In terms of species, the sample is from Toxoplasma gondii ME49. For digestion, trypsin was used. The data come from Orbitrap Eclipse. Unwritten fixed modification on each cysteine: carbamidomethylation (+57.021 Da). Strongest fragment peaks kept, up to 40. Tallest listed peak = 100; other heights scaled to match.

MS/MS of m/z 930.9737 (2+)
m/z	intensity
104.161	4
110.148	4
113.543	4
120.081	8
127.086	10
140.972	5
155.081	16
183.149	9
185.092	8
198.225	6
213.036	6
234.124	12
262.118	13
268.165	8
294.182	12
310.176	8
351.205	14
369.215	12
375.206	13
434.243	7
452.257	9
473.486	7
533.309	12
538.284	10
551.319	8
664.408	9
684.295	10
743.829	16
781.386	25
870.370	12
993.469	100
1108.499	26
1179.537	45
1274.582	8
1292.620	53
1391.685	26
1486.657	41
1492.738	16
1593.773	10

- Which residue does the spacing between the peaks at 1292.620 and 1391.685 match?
  The separation is 99.065, consistent with valine (V) at residue mass 99.068.

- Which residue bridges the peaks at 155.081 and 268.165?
  Measured gap 113.084 versus residue mass 113.084: a match to leucine or isoleucine (L/I).

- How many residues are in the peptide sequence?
  The peptide is 17 residues long.

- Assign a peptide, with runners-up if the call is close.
  1. GPLTTVLADPDGWDLYK: confident, 99%

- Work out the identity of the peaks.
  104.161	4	unassigned
110.148	4	unassigned
113.543	4	unassigned
120.081	8	unassigned
127.086	10	a2
140.972	5	unassigned
155.081	16	b2
183.149	9	unassigned
185.092	8	unassigned
198.225	6	unassigned
213.036	6	unassigned
234.124	12	unassigned
262.118	13	unassigned
268.165	8	b3
294.182	12	unassigned
310.176	8	y2
351.205	14	b4-H2O
369.215	12	b4
375.206	13	unassigned
434.243	7	unassigned
452.257	9	b5-H2O
473.486	7	unassigned
533.309	12	unassigned
538.284	10	y4
551.319	8	b6-H2O
664.408	9	b7-H2O
684.295	10	internal PDGWDL
743.829	16	unassigned
781.386	25	y6
870.370	12	unassigned
993.469	100	y8
1108.499	26	y9
1179.537	45	y10
1274.582	8	y11-H2O
1292.620	53	y11
1391.685	26	y12
1486.657	41	unassigned
1492.738	16	y13
1593.773	10	y14

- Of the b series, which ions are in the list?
  b2, b3 and b4.

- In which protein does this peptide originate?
  Uncharacterized protein (TGME49_275650, S8GTL7), residues 719 to 735.

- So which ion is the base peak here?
  Identity of m/z 993.469: y8 - the last 8 residues (PDGWDLYK), charge 1+.

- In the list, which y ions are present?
  y2, y4, y6, y8, y9, y10, y11, y12, y13 and y14.